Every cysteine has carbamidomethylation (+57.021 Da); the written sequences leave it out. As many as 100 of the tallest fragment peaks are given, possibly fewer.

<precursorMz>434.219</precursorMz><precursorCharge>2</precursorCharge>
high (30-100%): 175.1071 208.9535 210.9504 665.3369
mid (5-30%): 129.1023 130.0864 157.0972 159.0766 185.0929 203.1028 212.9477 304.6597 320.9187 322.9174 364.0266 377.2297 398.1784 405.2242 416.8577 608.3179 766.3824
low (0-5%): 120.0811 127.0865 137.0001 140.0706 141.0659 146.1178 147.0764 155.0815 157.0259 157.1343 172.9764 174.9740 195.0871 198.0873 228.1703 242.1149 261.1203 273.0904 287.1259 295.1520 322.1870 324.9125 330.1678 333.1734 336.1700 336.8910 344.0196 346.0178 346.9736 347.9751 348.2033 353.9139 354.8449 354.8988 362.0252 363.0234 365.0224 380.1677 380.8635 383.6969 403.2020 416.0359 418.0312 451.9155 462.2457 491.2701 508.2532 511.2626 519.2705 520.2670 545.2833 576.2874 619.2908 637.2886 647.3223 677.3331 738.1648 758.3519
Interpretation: TTGPIHGGGA (high)
Bonds covered: 7 of 9 | Neutral mass: 866.423 Da | Residues whose order the peaks leave open: G9-A10
What each peak is:
147.0764	y2
261.1203	y4
398.1784	y5
511.2626	y6
608.3179	y7
304.6597	y7++
665.3369	y8
333.1734	y8++
766.3824	y9
383.6969	y9++
203.1028	b2
185.0929	b2-H2O
242.1149	b3-H2O
175.1071	a2
348.2033	internal-PIH
405.2242	internal-GPIH
462.2457	internal-PIHGG
519.2705	internal-PIHGGG

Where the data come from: Sample conditions: organism: Nicotiana benthamiana. Protease for the digest: trypsin. The instrument was Orbitrap Exploris 480, and the fragmentation method was HCD.